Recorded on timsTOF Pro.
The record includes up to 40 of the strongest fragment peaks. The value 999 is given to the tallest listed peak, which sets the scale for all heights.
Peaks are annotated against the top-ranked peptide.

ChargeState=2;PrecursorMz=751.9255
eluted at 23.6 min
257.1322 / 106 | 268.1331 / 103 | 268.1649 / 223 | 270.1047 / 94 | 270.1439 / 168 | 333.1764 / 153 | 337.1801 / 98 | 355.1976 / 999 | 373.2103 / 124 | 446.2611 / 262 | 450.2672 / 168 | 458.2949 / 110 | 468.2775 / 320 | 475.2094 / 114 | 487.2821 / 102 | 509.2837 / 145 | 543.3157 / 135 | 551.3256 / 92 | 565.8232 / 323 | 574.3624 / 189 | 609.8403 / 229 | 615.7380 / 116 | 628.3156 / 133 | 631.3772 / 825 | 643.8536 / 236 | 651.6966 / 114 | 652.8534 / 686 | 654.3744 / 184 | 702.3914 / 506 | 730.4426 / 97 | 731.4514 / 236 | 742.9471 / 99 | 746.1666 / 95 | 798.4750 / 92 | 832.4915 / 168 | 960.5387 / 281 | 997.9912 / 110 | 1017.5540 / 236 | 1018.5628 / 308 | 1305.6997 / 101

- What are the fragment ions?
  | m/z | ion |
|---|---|
| 355.1976 | b4-H2O |
| 631.3772 | y6 |
| 652.8534 | y13 2+ |
| 702.3914 | y14 2+ |
| 565.8232 | y11 2+ |
| 468.2775 | b5-H2O |
| 960.5387 | y9 |
| 446.2611 | y4 |
| 1017.5540 | y10 |
| 643.8536 | y13-H2O 2+ |
| 268.1649 | b3-H2O |
| 574.3624 | y5 |
| 333.1764 | y3 |
| 509.2837 | y10 2+ |
| 543.3157 | b6 |
| 373.2103 | b4 |
| 730.4426 | y7 |

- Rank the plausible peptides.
  VVSSIGETVGKLGEK
Match probability: 99%

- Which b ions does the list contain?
  b4 and b6.